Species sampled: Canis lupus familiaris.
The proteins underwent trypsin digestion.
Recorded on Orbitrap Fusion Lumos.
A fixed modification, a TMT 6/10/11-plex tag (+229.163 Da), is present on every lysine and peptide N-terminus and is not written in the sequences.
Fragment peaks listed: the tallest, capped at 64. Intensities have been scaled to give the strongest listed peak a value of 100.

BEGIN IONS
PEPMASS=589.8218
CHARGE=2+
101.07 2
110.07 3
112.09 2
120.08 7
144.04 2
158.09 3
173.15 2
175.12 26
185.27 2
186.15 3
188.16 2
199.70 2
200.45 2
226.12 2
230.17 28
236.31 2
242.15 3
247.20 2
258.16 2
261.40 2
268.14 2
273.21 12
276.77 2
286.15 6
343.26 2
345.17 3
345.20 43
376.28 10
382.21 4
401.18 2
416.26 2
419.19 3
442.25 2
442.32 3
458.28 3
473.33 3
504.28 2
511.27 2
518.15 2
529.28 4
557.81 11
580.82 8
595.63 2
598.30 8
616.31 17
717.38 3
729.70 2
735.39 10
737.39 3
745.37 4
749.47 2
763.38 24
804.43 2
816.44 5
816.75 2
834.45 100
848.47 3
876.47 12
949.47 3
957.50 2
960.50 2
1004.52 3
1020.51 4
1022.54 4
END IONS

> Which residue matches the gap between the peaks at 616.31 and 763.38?
Between the peaks lies a gap of 147.07, matching phenylalanine (F), for which the residue mass is 147.07.

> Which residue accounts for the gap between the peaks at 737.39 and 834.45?
Between the peaks lies a gap of 97.06, matching proline (P), for which the residue mass is 97.05.

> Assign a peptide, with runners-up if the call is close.
DPSSFLQR (almost certain, 99%)

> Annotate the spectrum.
  101.07 immonium Q
  112.09 immonium R-17
  120.08 immonium F
  158.09 y1-17
  175.12 y1
  230.17 intact tag
  242.15 internal LQ
  286.15 y2-17
  345.20 b1
  416.26 y3
  419.19 internal PSSF
  442.25 b2
  511.27 b3-18
  529.28 b3
  580.82 parent-18^2
  598.30 b4-18
  616.31 b4
  735.39 a5
  737.39 y6
  745.37 b5-18
  763.38 b5
  816.44 y7-18
  834.45 y7
  848.47 a6
  876.47 b6
  1004.52 b7